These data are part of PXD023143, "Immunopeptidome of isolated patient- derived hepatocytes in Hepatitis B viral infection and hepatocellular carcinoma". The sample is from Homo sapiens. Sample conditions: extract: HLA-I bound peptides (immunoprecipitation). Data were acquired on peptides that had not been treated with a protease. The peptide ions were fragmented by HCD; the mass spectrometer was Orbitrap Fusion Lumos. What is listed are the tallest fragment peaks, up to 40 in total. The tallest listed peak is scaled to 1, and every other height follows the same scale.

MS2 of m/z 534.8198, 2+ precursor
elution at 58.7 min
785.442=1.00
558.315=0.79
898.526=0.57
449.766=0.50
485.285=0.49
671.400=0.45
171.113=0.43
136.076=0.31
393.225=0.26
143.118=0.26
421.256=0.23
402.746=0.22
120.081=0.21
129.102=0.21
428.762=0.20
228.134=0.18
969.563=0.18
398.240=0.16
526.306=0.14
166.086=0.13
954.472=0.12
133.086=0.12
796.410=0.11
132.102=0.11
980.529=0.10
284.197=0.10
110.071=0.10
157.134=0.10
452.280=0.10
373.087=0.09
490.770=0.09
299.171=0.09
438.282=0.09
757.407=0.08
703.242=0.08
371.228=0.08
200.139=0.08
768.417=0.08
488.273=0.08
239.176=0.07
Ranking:
1. VALNIHRVF (99%)
Modifications: none
Theoretical neutral mass: 1067.6240 Da
Share of listed intensity explained: 77%
Source protein: Peroxisomal acyl-coenzyme A oxidase 2 (ACOX2, Q99424)
Taxon: Homo sapiens
Precursor neutral mass: 1067.625 Da
Matched peaks: 110.071 (imm(H)) | 120.081 (imm(F)) | 143.118 (a2) | 166.086 (y1) | 171.113 (b2) | 200.139 (internal-LN-CO) | 228.134 (internal-LN) | 284.197 (b3) | 299.171 (internal-ALN) | 393.225 (y6++) | 398.240 (b4) | 402.746 (b7++) | 421.256 (y3) | 449.766 (y7++) | 452.280 (b8++) | 485.285 (y8++) | 526.306 (precursor-NH3++) | 558.315 (y4) | 671.400 (y5) | 768.417 (y6-NH3) | 785.442 (y6) | 898.526 (y7) | 969.563 (y8)